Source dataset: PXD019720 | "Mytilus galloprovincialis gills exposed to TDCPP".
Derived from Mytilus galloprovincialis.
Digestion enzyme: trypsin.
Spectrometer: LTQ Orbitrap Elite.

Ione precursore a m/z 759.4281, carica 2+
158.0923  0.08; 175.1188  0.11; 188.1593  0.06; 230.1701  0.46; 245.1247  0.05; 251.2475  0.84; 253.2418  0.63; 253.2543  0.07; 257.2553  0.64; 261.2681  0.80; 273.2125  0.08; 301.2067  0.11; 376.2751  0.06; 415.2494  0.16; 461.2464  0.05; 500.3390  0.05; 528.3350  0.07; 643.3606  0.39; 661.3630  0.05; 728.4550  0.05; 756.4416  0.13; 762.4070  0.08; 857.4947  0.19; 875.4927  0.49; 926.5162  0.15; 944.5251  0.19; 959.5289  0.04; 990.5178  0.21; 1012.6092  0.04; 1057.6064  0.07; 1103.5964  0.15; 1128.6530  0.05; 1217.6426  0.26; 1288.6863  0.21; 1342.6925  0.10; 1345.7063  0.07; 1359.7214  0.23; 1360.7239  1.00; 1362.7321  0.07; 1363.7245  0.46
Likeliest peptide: (tmt)-ANIDLTSLAQSR
Estimated probability: 99%
Other candidates: n/a
Modified residues: a TMT 6/10/11-plex tag on the N-terminus
Chemical formula: C61[13C]4H113N18[15N]O22
Theoretical neutral mass: 1516.8412 Da
Precursor mass error: +0.3 ppm
Share of listed intensity explained: 40%
Bond coverage: 10 of 11
Protein match: Uncharacterized protein (MGAL_10B006584, A0A8B6BZ76)
Location: 222-233
Stretches of unproven order: Q10-S11
Assigned peaks: 875.4927 is y8, 230.1701 is cleaved tag, 643.3606 is b4, 1217.6426 is y11, 990.5178 is y9, 944.5251 is b7, 857.4947 is b6, 415.2494 is b2, 926.5162 is b7-H2O, 1103.5964 is y10, 756.4416 is b5, 175.1188 is y1, 301.2067 is b1, 762.4070 is y7, 158.0923 is y1-NH3, 273.2125 is a1, 528.3350 is b3, 1057.6064 is b8, 1128.6530 is b9, 661.3630 is y6, 500.3390 is a3, 245.1247 is y2-NH3, 461.2464 is y4